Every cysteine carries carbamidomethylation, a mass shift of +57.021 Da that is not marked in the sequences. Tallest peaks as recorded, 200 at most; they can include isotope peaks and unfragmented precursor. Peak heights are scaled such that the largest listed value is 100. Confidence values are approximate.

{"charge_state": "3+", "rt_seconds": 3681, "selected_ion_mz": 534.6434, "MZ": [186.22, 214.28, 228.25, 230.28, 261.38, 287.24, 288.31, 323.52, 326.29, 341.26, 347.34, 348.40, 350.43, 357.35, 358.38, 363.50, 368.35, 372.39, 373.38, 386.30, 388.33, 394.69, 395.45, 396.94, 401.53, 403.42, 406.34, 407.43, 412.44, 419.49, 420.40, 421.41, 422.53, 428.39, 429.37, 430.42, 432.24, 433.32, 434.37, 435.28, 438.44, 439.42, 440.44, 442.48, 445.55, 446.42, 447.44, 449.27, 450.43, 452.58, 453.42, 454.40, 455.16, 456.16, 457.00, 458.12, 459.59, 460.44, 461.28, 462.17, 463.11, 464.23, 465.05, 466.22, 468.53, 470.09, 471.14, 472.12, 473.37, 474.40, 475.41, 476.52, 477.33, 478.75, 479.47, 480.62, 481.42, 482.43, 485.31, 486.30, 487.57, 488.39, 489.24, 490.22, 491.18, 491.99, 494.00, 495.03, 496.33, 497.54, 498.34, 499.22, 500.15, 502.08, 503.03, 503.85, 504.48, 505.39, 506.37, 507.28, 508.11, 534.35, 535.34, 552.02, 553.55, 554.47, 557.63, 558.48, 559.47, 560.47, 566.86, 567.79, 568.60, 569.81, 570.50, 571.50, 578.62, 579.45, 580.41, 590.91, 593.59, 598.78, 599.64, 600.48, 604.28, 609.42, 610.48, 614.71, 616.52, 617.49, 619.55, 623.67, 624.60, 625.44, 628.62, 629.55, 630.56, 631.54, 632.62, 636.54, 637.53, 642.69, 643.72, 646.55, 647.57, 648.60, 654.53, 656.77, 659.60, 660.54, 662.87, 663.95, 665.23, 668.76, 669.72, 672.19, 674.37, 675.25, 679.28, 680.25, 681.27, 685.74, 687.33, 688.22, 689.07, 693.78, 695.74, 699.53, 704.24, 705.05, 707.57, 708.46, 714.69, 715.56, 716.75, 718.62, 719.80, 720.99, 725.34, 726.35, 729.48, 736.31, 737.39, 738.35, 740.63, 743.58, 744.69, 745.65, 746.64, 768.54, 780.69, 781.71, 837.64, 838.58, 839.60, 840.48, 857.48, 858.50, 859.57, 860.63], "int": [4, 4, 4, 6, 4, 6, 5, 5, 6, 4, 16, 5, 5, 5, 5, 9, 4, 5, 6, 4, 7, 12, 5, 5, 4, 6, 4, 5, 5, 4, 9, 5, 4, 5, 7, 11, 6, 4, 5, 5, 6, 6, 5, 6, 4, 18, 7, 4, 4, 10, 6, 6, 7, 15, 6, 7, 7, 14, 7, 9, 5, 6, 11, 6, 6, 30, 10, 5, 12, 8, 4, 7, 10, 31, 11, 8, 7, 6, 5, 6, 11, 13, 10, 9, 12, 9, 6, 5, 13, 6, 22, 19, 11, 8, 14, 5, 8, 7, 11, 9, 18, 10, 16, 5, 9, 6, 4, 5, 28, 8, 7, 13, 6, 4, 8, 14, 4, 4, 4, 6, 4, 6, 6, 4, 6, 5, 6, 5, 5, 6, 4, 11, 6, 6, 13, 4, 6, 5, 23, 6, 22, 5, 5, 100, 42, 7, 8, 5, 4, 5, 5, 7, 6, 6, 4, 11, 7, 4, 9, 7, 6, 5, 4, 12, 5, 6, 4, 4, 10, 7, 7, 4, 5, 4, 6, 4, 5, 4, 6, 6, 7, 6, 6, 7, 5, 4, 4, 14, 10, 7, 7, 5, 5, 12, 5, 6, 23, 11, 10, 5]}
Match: INELTTANVSLVSIK, high
Molecular formula: C70H124N18O24
Calculated mass: 1600.9036 Da
Precursor error: +3.0 ppm
Protein match: Paramyosin, long form (Prm, P35415)
Location: 643-657
Order not fixed by the main ion series: I1-N2, L4-T5, T6-A7, I14-K15
Peak identities: 228.25 -> b2 | 347.34 -> y3 | 430.42 -> y8++ | 446.42 -> y4 | 447.44 -> y4 13C | 478.75 -> b9++ | 559.47 -> y5 | 560.47 -> y5 13C | 571.50 -> b5 | 623.67 -> y12++ | 628.62 -> b12++ | 646.55 -> y6 | 647.57 -> y6 13C | 672.19 -> b13++ | 688.22 -> y13++ | 745.65 -> y7 | 857.48 -> b8 | 858.50 -> b8 13C

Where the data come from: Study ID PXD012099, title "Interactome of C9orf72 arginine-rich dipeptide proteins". The sample was sourced from Drosophila melanogaster. The study identifies in vivo interaction partners of the toxic C9orf72 arginine-rich dipeptide repeat proteins (polyGR, polyPR) in adult Drosophila neurons. Tagged dipeptide proteins were expressed in adult neurons and purified by tandem affinity purification for LC-MS/MS, with polyGA as negative control and three independent replicates. Experimental condition: material: brain (adult neurons); genotype: elavGS-driven polyPR (90-100 repeats) with GSTAP tag; treatment: bait: polyPR; extract: tandem affinity purification (GSTAP). The peptides come from proteins digested with trypsin. Measured on LTQ Orbitrap Velos (CID). The fragment scans are low resolution (about ±0.5 m/z).